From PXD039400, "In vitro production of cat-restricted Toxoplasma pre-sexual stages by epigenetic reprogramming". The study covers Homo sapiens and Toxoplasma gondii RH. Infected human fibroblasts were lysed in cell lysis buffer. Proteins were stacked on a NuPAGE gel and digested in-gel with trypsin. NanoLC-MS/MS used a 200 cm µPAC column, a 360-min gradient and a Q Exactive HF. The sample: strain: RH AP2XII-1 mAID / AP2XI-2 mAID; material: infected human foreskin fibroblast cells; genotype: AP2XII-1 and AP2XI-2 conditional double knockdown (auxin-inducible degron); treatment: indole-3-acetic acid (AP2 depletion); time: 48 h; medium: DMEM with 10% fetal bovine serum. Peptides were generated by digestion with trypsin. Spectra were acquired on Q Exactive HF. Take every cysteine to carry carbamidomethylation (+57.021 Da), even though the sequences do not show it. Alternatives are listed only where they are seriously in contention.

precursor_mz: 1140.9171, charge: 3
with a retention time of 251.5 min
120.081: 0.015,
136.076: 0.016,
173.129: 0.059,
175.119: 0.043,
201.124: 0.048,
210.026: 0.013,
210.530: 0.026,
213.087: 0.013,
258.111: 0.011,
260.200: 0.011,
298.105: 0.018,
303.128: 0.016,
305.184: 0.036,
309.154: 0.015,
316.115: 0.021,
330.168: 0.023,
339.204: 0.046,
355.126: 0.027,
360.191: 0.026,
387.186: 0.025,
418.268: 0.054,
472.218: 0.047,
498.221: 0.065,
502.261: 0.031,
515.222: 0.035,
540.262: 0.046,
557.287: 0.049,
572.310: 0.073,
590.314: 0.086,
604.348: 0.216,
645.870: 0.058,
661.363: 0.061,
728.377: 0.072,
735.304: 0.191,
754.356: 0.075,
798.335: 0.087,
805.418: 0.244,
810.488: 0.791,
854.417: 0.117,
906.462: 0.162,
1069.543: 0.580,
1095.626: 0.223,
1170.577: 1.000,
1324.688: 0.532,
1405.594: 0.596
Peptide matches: no confident match